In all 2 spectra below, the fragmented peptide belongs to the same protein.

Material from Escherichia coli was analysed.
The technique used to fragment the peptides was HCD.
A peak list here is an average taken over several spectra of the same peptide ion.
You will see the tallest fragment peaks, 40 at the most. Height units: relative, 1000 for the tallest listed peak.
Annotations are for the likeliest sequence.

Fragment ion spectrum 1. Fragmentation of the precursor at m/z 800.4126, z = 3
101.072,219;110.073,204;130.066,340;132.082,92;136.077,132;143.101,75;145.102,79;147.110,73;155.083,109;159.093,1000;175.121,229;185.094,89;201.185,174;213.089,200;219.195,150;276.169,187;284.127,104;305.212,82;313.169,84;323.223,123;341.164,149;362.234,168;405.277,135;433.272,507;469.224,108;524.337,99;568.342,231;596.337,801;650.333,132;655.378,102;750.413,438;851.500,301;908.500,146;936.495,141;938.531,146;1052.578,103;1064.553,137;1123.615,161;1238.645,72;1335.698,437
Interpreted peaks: y1 +R (175.121); y4 +HLV (524.337); y5 +M (655.378); y7 +PV (851.500); y8 +S (938.531); y9 +N (1052.578); y10 +A (1123.615); y11 +D (1238.645); y12 +P (1335.698); b1 +[iTRAQ8plex]-G (362.234); b2 +A (433.272); b3 +Y (596.337); b5 +PG (750.413); b6 +W (936.495); b7 +Q (1064.553); a2 (405.277); a3 (568.342); a6 (908.500); PG internal (155.083); SP internal (185.094); PD internal (213.089); PDA internal (284.127); PGW internal (341.164); PGWQ internal (469.224); Q immonium (101.072); H immonium (110.073); Y immonium (136.077); W immonium (159.093); whole tag (305.212)
Ranking: {"[iTRAQ8plex]-GAYPGWQPDANSPVMHLVR": "99%"}

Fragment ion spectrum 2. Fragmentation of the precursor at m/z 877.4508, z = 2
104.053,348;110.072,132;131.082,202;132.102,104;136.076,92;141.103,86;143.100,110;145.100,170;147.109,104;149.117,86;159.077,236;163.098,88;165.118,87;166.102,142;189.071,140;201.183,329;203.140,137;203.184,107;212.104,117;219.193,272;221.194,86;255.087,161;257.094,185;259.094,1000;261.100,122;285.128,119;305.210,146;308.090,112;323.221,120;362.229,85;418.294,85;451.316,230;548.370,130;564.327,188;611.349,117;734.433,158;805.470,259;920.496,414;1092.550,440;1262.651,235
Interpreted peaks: y1 +L (132.102); y2 +A (203.140); b1 +[iTRAQ8plex]-G (362.229); b3 +TT (564.327); b5 +LG (734.433); b6 +A (805.470); b7 +D (920.496); b9 +N[Deamidated]G (1092.550); b11 +IG (1262.651); M immonium (104.053); whole tag (305.210)
Ranking: {"[iTRAQ8plex]-GTTLGADN[Deamidated]GIGMASAL": "99%"}

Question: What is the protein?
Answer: Cytosol non-specific dipeptidase (pepD, P15288).

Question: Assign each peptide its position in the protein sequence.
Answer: GTTLGADNGIGMASAL (109-124), GAYPGWQPDANSPVMHLVR (394-412).

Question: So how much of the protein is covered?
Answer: They cover 35 of 485 residues (7%).